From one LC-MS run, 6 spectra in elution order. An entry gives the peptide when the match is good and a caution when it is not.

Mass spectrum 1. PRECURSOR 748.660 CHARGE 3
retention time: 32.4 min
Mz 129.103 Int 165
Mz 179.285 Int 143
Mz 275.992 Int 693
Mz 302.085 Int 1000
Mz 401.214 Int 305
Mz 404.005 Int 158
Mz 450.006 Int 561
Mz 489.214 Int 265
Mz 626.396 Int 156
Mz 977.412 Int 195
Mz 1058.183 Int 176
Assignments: y8(2+) at 489.214; y8 at 977.412
Suggested sequence: TTWDFMRTPENESDWGNR selected as M+2 (outside chance, 35%)

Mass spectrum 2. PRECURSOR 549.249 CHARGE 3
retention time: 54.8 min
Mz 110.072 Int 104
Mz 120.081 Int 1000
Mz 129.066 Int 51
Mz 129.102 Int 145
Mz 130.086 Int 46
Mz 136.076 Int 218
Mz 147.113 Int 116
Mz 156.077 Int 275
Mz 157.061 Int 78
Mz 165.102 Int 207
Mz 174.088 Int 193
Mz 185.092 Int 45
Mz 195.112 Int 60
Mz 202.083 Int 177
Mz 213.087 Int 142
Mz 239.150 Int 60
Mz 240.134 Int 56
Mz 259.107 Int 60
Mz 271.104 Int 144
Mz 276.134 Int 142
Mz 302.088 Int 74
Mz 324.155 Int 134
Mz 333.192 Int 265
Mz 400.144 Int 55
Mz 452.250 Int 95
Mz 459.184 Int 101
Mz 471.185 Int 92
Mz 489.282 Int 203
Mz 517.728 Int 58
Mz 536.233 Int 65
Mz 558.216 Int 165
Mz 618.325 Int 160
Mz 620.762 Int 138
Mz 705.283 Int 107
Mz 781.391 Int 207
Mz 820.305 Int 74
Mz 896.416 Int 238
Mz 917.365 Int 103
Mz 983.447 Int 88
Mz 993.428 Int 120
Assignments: H immonium at 110.072; F immonium at 120.081; y1 at 156.077; internal PD-CO at 185.092; internal PP at 195.112; internal PD at 213.087; b2-NH3 at 259.107; y2 at 271.104; b2 at 276.134; internal PPE at 324.155; y3 at 400.144; internal KPPE at 452.250; y8(2+) at 459.184; y4 at 471.185; internal PPEPD at 536.233; y5 at 558.216; y11(2+) at 620.762; y6 at 705.283; y7 at 820.305; y8 at 917.365
Suggested sequence: FQKPPEPDFSAEDH selected as M+2 (secure, 99%)
Calculated monoisotopic mass: 1642.7264 Da | Intensity explained: 53%

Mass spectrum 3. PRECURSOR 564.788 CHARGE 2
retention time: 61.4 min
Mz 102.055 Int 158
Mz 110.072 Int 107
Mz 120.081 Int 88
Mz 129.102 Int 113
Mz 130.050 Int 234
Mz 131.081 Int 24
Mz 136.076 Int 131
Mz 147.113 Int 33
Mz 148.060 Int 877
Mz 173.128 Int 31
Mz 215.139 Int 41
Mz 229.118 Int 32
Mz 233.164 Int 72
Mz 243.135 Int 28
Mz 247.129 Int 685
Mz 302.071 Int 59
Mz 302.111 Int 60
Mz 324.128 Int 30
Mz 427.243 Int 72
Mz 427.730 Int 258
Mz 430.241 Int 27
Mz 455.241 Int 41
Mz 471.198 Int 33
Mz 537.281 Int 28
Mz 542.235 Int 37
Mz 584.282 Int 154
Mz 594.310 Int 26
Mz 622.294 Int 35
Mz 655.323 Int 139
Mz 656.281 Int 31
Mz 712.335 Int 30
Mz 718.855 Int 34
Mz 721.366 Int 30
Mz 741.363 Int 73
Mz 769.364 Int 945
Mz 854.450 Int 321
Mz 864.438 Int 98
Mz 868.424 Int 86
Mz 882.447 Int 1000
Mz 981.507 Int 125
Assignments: E immonium at 102.055; H immonium at 110.072; F immonium at 120.081; y1-H2O at 130.050; y1 at 148.060; y2-H2O at 229.118; a2 at 233.164; y2 at 247.129; internal GHE at 324.128; a4 at 427.243; b4 at 455.241; internal FGHE at 471.198; b5 at 584.282; b6 at 655.323; b7 at 712.335; a8 at 741.363; b8 at 769.364; a9 at 854.450; b9-H2O at 864.438; y9 at 868.424; b9 at 882.447; b10 at 981.507
Suggested sequence: IFGHEAGGIVE (secure, 99%)
Calculated monoisotopic mass: 1127.5611 Da | Intensity explained: 84% | Cleavage: one end was not made by the enzyme

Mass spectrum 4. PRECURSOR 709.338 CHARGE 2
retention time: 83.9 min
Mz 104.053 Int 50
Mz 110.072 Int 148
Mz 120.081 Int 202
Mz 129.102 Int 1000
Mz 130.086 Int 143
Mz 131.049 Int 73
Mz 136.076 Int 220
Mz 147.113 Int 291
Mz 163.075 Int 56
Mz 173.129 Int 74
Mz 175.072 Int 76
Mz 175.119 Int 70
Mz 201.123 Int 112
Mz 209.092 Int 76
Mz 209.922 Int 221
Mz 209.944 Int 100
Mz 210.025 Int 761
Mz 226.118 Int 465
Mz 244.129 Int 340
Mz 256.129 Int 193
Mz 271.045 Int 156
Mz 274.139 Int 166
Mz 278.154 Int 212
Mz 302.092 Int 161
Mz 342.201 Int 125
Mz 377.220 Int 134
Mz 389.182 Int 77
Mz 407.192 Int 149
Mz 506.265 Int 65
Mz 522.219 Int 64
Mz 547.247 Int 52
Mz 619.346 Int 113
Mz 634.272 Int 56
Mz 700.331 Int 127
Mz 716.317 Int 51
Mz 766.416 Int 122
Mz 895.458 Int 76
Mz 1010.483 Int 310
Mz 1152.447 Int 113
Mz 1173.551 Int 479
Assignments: M immonium at 104.053; F immonium at 120.081; y1-H2O at 129.102; y1-NH3 at 130.086; Y immonium at 136.076; y1 at 147.113; b2-H2O at 226.118; b2 at 244.129; y2 at 278.154; internal LEV at 342.201; y3 at 377.220; b3-H2O at 389.182; b3 at 407.192; y4 at 506.265; b4 at 522.219; y5 at 619.346; precursor-NH3(2+) at 700.331; y6 at 766.416; y7 at 895.458; y8 at 1010.483; y9 at 1173.551
Suggested sequence: DKYDEFLEVMK selected as M+1 (secure, 99%)
Calculated monoisotopic mass: 1415.6643 Da | Intensity explained: 64%

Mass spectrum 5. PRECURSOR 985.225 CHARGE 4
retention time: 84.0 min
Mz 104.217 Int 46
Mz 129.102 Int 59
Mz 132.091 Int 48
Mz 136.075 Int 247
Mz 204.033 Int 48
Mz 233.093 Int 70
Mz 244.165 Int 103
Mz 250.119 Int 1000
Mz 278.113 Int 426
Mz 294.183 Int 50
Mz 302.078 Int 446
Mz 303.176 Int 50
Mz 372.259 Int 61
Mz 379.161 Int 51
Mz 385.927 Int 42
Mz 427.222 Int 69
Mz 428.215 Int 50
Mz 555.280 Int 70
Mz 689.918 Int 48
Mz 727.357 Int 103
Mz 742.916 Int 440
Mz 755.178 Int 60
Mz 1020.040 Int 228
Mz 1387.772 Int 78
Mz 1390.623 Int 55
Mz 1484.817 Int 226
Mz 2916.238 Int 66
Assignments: y1-H2O at 129.102; Y immonium at 136.075; y2 at 244.165; a2 at 250.119; b2 at 278.113; internal PPV at 294.183; y3 at 372.259; b3 at 379.161; internal TVEP at 427.222; internal PTVEQ at 555.280; y14(2+) at 742.916; y19(2+) at 1020.040; y13 at 1387.772; y14 at 1484.817
Suggested sequence: NYTENDGFDVHFETVEPTVEQPPVSQSM[+15.9949]SGLLKPK selected as M+2 (uncertain, 55%)

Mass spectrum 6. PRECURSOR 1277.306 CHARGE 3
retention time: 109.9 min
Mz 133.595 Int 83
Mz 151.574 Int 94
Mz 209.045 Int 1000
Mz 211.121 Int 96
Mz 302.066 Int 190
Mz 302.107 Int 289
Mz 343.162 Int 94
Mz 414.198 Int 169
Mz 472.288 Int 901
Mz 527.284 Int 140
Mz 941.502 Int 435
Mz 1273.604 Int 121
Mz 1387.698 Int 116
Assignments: b3 at 343.162; b4 at 414.198; y4 at 472.288; b5 at 527.284; y9 at 941.502; y12 at 1273.604
Suggested sequence: LNDALPEITVDPETYVVTAN[+0.9840]GEVLTC[+57.0215]APADSVPLSR selected as M+2 (uncertain, 45%) or LNDALPEITVDPETYVVTANGEVLTC[+57.0215]APADSVPLSR selected as M+3 (outside chance, 15%)

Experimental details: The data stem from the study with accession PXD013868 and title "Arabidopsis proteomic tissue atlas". Biological source: Arabidopsis thaliana. Experimental condition: strain: Columbia-0; genotype: wild type. Protease for the digest: trypsin. Fragmentation: HCD; instrument: Q Exactive HF.